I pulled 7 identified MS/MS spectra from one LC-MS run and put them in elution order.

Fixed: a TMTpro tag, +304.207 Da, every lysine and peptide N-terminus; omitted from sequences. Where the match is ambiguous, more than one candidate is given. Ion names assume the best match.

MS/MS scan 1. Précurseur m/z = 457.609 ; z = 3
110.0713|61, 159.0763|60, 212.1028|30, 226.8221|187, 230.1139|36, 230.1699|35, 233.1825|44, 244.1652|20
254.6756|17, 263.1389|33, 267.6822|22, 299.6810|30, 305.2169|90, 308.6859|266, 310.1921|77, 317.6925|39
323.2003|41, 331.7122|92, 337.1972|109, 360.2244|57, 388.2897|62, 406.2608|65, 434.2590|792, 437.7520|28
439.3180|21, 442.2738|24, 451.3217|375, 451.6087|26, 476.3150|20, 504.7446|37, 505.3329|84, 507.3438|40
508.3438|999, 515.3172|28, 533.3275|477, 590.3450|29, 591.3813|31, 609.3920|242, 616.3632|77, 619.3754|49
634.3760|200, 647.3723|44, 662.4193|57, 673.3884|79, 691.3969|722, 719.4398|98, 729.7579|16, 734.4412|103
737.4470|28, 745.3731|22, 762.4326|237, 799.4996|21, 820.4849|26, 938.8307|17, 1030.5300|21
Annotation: 451.32 y1+ +K, 508.34 y2+ +G, 254.68 y2++, 609.39 y3+ +T, 737.45 y5+ +GA, 434.26 b1+ +E, 533.33 b2+ +V, 634.38 b3+ +T, 691.40 b4+ +G, 762.43 b5+ +A, 591.38 y3-H2O+, 662.42 y4-H2O+, 331.71 y4-H2O++, 719.44 y5-H2O+, 360.22 y5-H2O++, 820.48 y6-H2O+, 515.32 b2-H2O+, 616.36 b3-H2O+, 673.39 b4-H2O+, 406.26 a1+, 505.33 a2+, 734.44 a5+, 451.61 p-H2O+++, 159.08 internal TG, 212.10 internal TGA-H2O, 230.11 internal TGA, 305.22 tag ion
Peptide candidates:
- EVTGATGK	0.99
Theoretical neutral mass: 1369.8062 Da; Taxon: Bdellovibrio bacteriovorus

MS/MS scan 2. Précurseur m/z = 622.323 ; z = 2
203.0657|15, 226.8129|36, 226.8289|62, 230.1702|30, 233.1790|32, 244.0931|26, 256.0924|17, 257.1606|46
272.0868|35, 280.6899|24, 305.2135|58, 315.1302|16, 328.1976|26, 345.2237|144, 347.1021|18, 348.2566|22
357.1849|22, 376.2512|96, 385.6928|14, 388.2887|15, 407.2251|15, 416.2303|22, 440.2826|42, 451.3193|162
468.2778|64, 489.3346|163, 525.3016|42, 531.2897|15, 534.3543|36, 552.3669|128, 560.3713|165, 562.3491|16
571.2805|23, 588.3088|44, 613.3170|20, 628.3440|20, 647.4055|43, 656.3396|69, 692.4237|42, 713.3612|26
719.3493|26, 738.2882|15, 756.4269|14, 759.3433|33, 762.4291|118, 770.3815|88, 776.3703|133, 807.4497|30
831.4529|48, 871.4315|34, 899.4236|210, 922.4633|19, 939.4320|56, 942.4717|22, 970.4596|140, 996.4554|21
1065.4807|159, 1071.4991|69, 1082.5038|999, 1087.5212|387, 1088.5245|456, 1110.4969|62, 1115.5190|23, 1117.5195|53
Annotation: 345.22 y3+ +AVR, 531.29 y5+ +GE, 588.31 y6+ +G, 719.35 y7+ +M, 776.37 y8+ +G, 468.28 b1+ +Y, 525.30 b2+ +G, 656.34 b3+ +M, 713.36 b4+ +G, 770.38 b5+ +G, 899.42 b6+ +E, 970.46 b7+ +A, 257.16 y2-NH3+, 328.20 y3-NH3+, 571.28 y6-NH3+, 759.34 y8-NH3+, 440.28 a1+, 628.34 a3+, 871.43 a6+, 942.47 a7+, 613.32 p-H2O++, 244.09 internal GGE, 315.13 internal GGEA, 305.21 tag ion
Peptide candidates:
- YGMGGEAVR	0.99
Theoretical neutral mass: 1242.6351 Da; Taxon: Bdellovibrio bacteriovorus

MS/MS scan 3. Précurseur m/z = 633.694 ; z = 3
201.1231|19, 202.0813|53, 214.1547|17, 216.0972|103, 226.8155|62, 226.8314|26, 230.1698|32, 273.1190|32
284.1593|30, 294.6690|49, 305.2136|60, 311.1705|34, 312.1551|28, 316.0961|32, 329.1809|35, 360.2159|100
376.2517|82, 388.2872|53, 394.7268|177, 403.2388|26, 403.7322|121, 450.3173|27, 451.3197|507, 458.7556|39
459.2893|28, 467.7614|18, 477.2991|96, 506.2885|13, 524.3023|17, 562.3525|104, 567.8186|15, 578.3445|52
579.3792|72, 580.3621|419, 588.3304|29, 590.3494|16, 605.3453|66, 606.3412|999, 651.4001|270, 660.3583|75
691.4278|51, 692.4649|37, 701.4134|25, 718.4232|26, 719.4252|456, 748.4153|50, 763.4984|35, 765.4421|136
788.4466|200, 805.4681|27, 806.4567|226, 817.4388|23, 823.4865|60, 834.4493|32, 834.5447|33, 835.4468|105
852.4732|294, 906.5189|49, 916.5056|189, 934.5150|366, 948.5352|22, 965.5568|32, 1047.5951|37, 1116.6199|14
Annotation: 451.32 y1+ +K, 580.36 y2+ +E, 651.40 y3+ +A, 765.44 y4+ +N, 852.47 y5+ +S, 965.56 y6+ +I, 376.25 b1+ +A, 477.30 b2+ +T, 606.34 b3+ +E, 719.43 b4+ +I, 806.46 b5+ +S, 934.52 b6+ +Q, 1047.60 b7+ +I, 562.35 y2-H2O+, 748.42 y4-NH3+, 835.45 y5-NH3+, 948.54 y6-NH3+, 459.29 b2-H2O+, 588.33 b3-H2O+, 701.41 b4-H2O+, 788.45 b5-H2O+, 916.51 b6-H2O+, 1116.62 b8-H2O+, 578.34 a3+, 691.43 a4+, 906.52 a6+, 201.12 internal IS, 202.08 internal SN, 216.10 internal SQ, 273.12 internal SNA, 311.17 internal ISQ-H2O, 329.18 internal ISQ, 305.21 tag ion
Peptide candidates:
- ATEISQISNAEK	0.99
Theoretical neutral mass: 1898.0606 Da; Taxon: Bdellovibrio bacteriovorus

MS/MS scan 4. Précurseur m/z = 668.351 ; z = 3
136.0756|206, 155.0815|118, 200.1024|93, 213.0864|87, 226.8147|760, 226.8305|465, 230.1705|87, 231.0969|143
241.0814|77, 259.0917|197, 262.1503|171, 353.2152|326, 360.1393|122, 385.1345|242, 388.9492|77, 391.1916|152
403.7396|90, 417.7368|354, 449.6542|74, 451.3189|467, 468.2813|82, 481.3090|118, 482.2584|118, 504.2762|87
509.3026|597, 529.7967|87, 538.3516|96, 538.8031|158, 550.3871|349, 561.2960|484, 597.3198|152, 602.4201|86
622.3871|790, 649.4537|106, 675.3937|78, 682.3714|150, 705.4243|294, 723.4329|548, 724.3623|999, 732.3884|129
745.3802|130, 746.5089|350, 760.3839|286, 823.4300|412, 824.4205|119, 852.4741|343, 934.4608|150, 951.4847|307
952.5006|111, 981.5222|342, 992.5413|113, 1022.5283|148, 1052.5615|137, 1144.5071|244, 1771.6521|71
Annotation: 262.15 y2+ +SR, 391.19 y3+ +E, 504.28 y4+ +I, 561.30 y5+ +G, 724.36 y6+ +Y, 823.43 y7+ +V, 951.48 y8+ +Q, 1022.53 y9+ +A, 509.30 b2+ +GF, 622.39 b3+ +L, 723.43 b4+ +T, 852.47 b5+ +E, 981.52 b6+ +E, 1052.56 b7+ +A, 934.46 y8-NH3+, 705.42 b4-H2O+, 481.31 a2+, 200.10 internal AQ, 213.09 internal TE-H2O, 231.10 internal TE, 241.08 internal EE-H2O, 259.09 internal EE, 360.14 internal TEE, 136.08 imm Y
Peptide candidates:
- GFLTEEAQVYGIESR	0.99
Theoretical neutral mass: 2002.0332 Da; Taxon: Bdellovibrio bacteriovorus

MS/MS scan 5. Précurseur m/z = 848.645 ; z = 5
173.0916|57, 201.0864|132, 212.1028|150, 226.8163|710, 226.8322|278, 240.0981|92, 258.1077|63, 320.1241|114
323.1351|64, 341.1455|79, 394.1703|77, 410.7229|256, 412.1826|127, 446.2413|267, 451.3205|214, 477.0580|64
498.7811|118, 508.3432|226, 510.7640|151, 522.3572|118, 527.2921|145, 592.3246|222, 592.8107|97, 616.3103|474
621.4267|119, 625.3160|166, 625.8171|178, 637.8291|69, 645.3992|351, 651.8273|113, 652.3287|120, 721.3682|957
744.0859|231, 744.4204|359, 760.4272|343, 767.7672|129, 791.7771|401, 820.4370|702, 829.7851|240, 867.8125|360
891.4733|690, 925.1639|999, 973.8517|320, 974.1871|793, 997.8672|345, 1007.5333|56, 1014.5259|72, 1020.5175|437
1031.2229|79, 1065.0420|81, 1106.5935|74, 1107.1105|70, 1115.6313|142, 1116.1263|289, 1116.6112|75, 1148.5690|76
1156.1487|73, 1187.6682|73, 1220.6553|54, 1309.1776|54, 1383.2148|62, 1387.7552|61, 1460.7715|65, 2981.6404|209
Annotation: 451.32 y1+ +K, 508.34 y2+ +G, 645.40 y3+ +H, 760.43 y4+ +D, 498.78 y6++ +HV, 527.29 y7++ +G, 592.81 y8++ +M, 1115.63 y18++, 744.09 y18+++, 767.77 y19+++ +A, 829.79 y21+++ +DA, 973.85 y25+++, 1031.22 y27+++ +TA, 592.32 b3+ +TAD, 721.37 b4+ +E, 820.44 b5+ +V, 891.47 b6+ +A, 1020.52 b7+ +E, 1148.57 b8+ +Q, 1107.11 y18-NH3++, 173.09 internal TA, 201.09 internal AE, 240.10 internal EQ-H2O, 258.11 internal EQ, 320.12 internal FGD, 744.42 y18+++ 13C, 974.19 y25+++ 13C, 1116.13 y18++ 13C
Peptide candidates:
- TADEVAEQTAFGDLDAAPVTRPPVVTVMGHVDHGK	0.99
Theoretical neutral mass: 4238.1927 Da; Taxon: Bdellovibrio bacteriovorus

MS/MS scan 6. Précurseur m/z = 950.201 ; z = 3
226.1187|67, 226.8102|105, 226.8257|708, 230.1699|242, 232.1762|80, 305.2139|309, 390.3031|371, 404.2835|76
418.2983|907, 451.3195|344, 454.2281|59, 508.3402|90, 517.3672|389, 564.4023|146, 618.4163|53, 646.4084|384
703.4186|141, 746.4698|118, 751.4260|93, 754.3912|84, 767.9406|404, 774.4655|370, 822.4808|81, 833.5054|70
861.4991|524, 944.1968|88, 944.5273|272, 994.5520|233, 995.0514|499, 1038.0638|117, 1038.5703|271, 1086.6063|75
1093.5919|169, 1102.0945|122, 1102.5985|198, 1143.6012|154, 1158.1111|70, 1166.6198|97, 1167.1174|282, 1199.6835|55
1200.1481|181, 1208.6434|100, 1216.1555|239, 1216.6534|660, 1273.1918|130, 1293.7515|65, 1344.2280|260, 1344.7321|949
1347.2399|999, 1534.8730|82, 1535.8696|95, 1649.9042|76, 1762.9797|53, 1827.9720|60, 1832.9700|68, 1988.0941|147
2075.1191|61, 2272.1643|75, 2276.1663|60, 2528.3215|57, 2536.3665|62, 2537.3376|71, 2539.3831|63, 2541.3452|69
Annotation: 451.32 y1+ +K, 564.40 y2+ +I, 822.48 y4+ +EE, 703.42 y9++, 1534.87 y10+ +E, 767.94 y10++, 1649.90 y11+ +D, 1762.98 y12+ +L, 1988.09 y14+ +PQ, 994.55 y14++, 2075.12 y15+ +S, 1038.06 y15++, 1102.09 y16++ +Q, 1166.62 y17++ +E, 1216.16 y18++ +V, 418.30 b1+ +I, 517.37 b2+ +V, 646.41 b3+ +E, 774.47 b4+ +Q, 861.50 b5+ +S, 1086.61 b7+ +PQ, 1199.68 b8+ +L, 1093.59 y16-NH3++, 1158.11 y17-NH3++, 390.30 a1+, 618.42 a3+, 746.47 a4+, 833.51 a5+, 944.20 p-H2O+++, 944.53 p-NH3+++, 226.12 internal PQ, 454.23 internal PQLD, 305.21 tag ion, 995.05 y14++ 13C, 1038.57 y15++ 13C, 1102.60 y16++ 13C, 1216.65 y18++ 13C, 1535.87 y10+ 13C
Peptide candidates:
- IVEQSPQLDELNSLREEIK	0.99
Theoretical neutral mass: 2847.5839 Da; Taxon: Bdellovibrio bacteriovorus

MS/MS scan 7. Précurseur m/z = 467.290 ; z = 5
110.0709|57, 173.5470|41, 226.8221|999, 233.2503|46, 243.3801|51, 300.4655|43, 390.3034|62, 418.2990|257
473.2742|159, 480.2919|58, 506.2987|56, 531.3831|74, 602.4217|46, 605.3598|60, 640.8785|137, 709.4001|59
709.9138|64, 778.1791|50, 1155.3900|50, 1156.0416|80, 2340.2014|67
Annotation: 480.29 y5++, 605.36 y7++ +LH, 640.88 y8++ +A, 709.40 y9++ +H, 473.27 y9+++, 506.30 y10+++ +V, 418.30 b1+ +I, 531.38 b2+ +L, 602.42 b3+ +A, 390.30 a1+, 110.07 imm H
Peptide candidates:
- ILATLVHALHTHNKR	0.99
Theoretical neutral mass: 2331.4148 Da; Taxon: Bdellovibrio bacteriovorus

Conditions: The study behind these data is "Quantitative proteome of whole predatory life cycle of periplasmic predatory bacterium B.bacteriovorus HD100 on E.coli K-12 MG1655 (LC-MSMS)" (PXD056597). Sample organism: Bdellovibrio bacteriovorus HD100. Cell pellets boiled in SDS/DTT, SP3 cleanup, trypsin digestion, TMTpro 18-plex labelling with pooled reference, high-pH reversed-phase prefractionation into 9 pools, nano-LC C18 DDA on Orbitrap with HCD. Experimental condition: strain: HD100 and K-12 MG1655; material: cell pellet; genotype: wild type; medium: Ca/HEPES buffer. The enzyme used for digestion was trypsin. The measurements were made on Orbitrap Fusion Lumos.